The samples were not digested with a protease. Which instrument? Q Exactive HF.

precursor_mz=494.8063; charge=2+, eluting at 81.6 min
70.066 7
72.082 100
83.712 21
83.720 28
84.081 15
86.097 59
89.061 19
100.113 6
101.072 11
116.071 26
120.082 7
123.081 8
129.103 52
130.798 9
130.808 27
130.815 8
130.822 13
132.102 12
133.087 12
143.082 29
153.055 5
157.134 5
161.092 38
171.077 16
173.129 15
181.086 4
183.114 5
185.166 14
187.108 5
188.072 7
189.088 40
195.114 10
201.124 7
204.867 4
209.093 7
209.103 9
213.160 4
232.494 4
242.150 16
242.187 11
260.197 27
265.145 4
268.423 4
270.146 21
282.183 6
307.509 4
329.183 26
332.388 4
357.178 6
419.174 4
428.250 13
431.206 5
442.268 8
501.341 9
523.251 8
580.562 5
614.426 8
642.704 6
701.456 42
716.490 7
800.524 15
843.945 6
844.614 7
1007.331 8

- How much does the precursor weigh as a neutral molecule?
  Take the m/z, subtract 1.00728, multiply what remains by 2, and you get 987.598 Da.

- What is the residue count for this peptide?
  A total of 9 residues.

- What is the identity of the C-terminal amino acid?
  L/I, leucine or isoleucine.

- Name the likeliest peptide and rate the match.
  STVSIQIKL (confidence 0.99)

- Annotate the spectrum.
  Imm-V at 72.082; Imm-K-NH3 at 84.081; Imm-L/I at 86.097; Imm-Q at 101.072; y1 at 132.102; a2 at 161.092; b2-H2O at 171.077; internal TV-CO at 173.129; internal TV-H2O at 183.114; internal VS at 187.108; b2 at 189.088; internal TV at 201.124; internal IQ at 242.150; y2-H2O at 242.187; y2 at 260.197; b3-H2O at 270.146; internal SIQ at 329.183; b4-H2O at 357.178; internal VSIQ at 428.250; internal SIQI at 442.268; y4 at 501.341; y5 at 614.426; y6 at 701.456; y7 at 800.524

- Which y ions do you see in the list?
  y1, y2, y4, y5, y6 and y7.

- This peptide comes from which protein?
  Protein O-GlcNAcase (OGA, O60502), residues 351 to 359.

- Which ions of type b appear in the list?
  b2.